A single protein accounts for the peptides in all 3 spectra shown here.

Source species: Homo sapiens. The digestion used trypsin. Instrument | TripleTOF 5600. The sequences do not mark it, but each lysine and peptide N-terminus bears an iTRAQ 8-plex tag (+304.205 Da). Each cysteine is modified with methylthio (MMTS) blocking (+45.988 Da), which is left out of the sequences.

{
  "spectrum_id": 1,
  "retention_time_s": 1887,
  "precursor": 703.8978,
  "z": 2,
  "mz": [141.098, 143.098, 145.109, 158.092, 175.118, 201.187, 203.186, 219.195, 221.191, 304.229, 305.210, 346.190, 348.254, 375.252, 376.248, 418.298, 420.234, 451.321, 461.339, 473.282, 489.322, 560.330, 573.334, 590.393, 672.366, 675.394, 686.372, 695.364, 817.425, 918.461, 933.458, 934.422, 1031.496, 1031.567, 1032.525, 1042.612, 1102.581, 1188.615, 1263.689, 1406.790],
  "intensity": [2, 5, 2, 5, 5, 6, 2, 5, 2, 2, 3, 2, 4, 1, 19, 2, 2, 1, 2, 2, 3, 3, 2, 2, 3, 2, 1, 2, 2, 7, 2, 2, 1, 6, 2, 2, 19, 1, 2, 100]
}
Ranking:
1. AITQETINGR: high, 99%
Fragment annotation: y1-NH3+ 158.092, y1+ 175.118, y3+ 346.190, a1+ 348.254, b1+ 376.248, a2+ 461.339, y5+ 560.330, b3+ 590.393, y7+ 817.425, y8+ 918.461, y9+ 1031.567

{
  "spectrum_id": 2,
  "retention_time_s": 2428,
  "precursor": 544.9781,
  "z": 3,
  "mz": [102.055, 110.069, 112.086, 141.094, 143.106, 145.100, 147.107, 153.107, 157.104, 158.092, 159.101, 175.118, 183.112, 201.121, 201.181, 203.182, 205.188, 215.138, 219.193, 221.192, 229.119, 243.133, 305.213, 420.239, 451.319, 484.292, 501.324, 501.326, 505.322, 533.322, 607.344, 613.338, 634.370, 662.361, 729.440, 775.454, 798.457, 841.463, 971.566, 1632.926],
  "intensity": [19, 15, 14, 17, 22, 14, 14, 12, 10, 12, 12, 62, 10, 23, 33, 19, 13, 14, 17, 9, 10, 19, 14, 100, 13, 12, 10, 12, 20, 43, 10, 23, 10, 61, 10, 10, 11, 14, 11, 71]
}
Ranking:
1. DLEIEVEGLRR: high, 99%
Fragment annotation: imm. E 102.055, imm. R-NH3 112.086, y1-NH3+ 158.092, y1+ 175.118, internal-EV-CO 201.121, internal-LE-CO 215.138, internal-EV 229.119, internal-LE 243.133, cleaved tag 305.213, b1+ 420.239, y4-NH3+ 484.292, y4+ 501.326, a2+ 505.322, b2+ 533.322, y10++ 607.344, y5-NH3+ 613.338, a3+ 634.370, b3+ 662.361, y6+ 729.440, b4+ 775.454, y7-NH3+ 841.463, y8+ 971.566, parent+ 1632.926

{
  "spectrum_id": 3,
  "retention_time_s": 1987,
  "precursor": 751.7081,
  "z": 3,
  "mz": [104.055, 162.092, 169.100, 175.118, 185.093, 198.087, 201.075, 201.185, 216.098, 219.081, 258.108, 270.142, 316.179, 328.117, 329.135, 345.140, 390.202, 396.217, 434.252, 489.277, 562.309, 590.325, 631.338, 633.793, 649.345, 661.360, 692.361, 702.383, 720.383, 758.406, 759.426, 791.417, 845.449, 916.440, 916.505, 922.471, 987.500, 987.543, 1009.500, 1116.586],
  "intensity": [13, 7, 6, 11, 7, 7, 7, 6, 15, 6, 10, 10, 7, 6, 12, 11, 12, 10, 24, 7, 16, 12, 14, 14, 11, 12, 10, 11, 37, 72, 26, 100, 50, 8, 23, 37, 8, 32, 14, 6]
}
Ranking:
1. EQSAAMSQEAASPATVQSR: high, 99%
Fragment annotation: imm. M 104.055, y1+ 175.118, internal-SP 185.093, internal-QS-H2O 198.087, internal-QS 216.098, internal-MS 219.081, internal-QE 258.108, internal-SQE 345.140, y3+ 390.202, b1+ 434.252, y4+ 489.277, b2+ 562.309, y5+ 590.325, b3-H2O+ 631.338, b3+ 649.345, y6+ 661.360, b4-H2O+ 702.383, b4+ 720.383, y7+ 758.406, b5+ 791.417, y8+ 845.449, b6+ 922.471, b7+ 1009.500, y11+ 1116.586

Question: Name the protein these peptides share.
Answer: Keratin, type I cytoskeletal 23 (KRT23, Q9C075).

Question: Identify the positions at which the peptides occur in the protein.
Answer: DLEIEVEGLRR (170-180), EQSAAMSQEAASPATVQSR (265-283), AITQETINGR (400-409).

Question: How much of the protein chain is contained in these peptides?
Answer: 40 of its 422 residues (9%).